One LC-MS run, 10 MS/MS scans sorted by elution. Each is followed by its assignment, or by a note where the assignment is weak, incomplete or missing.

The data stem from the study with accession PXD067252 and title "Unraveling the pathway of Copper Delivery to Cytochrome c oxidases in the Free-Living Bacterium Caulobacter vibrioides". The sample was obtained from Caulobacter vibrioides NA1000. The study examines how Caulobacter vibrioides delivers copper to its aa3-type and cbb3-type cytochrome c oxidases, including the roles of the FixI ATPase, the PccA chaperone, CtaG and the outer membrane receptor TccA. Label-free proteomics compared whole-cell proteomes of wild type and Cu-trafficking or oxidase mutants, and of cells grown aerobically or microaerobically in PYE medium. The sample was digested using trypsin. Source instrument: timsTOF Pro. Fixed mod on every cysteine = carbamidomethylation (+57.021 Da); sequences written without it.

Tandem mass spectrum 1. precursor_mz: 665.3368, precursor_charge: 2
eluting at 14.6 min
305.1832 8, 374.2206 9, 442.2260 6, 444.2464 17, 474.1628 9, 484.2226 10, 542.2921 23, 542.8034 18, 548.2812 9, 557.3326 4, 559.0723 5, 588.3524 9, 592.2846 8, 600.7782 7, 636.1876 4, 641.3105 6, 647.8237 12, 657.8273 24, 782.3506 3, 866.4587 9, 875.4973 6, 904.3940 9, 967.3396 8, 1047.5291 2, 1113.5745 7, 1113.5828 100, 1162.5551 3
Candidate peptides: unidentified

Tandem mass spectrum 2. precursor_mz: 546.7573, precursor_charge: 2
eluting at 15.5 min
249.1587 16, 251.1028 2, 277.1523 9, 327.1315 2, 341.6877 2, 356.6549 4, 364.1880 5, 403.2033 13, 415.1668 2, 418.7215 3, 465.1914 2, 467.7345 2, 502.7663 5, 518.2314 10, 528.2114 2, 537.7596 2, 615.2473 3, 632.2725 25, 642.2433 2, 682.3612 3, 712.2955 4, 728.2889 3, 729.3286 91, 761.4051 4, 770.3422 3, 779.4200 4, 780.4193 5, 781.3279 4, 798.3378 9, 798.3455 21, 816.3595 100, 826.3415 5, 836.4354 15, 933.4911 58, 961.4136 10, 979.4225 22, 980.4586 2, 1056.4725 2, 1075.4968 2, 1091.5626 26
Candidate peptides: no reliable match

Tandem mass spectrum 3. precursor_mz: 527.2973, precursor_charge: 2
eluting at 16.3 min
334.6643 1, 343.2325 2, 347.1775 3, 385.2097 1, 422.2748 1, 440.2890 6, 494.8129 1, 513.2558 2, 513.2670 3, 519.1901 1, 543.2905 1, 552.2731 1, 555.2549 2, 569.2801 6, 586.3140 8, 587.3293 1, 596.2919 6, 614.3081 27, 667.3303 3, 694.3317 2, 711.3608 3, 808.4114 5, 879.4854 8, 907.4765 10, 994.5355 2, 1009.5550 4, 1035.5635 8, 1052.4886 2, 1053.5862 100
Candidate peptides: unknown

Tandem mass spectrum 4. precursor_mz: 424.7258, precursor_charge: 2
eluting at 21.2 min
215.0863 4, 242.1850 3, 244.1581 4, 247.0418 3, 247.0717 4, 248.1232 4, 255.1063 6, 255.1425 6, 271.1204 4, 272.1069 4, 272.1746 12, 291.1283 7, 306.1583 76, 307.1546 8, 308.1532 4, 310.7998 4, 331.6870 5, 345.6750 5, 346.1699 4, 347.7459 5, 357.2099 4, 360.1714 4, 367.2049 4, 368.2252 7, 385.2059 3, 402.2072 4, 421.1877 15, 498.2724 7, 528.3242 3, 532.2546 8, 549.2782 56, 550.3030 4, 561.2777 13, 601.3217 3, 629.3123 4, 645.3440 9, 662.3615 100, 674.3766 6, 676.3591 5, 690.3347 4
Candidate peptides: none found

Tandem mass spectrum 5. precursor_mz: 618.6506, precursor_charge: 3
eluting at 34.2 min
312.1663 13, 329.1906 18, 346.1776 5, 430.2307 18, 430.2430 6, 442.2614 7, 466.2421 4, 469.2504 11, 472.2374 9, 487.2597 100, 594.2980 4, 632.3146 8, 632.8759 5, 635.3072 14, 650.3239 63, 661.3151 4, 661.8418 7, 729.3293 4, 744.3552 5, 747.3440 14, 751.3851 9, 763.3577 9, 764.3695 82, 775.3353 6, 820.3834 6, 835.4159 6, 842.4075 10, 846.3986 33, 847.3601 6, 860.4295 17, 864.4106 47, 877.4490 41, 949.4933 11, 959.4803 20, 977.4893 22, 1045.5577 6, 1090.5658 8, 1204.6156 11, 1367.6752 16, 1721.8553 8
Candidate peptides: no reliable match

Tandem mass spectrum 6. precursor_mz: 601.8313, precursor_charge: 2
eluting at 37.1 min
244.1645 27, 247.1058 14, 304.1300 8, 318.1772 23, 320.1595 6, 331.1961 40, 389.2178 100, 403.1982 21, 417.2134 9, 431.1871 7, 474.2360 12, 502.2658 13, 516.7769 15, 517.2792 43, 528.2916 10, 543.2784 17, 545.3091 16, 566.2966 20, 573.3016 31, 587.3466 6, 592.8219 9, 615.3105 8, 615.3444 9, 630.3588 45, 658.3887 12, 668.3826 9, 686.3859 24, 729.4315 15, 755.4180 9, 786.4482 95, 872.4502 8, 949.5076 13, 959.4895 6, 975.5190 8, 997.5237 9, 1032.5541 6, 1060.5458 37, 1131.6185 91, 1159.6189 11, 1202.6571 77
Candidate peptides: no peptide assigned

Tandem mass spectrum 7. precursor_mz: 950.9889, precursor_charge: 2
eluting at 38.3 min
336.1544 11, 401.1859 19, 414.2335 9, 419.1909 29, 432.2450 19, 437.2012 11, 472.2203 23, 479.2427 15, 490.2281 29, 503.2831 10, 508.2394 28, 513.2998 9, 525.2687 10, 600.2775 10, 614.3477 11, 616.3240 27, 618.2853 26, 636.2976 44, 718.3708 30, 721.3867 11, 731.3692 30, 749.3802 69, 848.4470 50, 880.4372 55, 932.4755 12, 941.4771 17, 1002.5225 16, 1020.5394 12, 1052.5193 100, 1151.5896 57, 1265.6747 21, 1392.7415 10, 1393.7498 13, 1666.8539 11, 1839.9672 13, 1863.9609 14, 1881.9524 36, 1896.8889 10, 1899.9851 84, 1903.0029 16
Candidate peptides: not identified
Some peaks fit a peptide that may have been co-isolated: AYTTAQLVTAYTNANLGK/2 at m/z 950.49, with b3 = 336.1544, b4 = 437.2012, b5 = 508.2394, b6 = 636.2976, b7 = 749.3802, b8 = 848.4470, b10 = 1020.5394, y13 = 1392.7415

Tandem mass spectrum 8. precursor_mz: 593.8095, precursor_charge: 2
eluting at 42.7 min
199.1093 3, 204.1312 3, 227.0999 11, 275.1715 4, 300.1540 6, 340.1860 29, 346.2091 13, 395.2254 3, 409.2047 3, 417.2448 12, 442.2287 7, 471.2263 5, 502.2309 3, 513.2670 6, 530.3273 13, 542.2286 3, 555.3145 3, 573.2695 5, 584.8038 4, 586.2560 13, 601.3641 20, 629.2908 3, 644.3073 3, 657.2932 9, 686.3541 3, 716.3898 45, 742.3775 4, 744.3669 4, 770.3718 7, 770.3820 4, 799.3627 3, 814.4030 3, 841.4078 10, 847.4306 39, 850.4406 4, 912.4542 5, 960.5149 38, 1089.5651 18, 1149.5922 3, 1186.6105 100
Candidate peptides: no peptide assigned

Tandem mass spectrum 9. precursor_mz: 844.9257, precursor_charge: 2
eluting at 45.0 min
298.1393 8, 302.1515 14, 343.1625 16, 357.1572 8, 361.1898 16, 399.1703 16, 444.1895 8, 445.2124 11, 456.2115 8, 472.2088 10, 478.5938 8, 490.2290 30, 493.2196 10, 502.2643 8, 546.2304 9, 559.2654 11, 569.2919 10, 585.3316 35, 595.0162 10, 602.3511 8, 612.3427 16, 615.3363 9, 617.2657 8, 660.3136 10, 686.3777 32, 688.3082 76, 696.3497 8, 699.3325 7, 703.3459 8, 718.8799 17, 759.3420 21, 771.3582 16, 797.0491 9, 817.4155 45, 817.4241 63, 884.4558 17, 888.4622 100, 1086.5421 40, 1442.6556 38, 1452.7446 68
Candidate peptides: unknown

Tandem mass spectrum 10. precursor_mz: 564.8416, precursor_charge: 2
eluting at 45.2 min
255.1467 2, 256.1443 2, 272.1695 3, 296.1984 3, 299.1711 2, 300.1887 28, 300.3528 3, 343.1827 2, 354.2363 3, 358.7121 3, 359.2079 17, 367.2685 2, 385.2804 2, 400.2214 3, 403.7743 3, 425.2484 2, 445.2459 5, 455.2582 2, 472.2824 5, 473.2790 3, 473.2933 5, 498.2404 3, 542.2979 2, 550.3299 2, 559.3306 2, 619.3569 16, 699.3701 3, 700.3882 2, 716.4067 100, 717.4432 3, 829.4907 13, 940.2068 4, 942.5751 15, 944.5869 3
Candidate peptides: no reliable match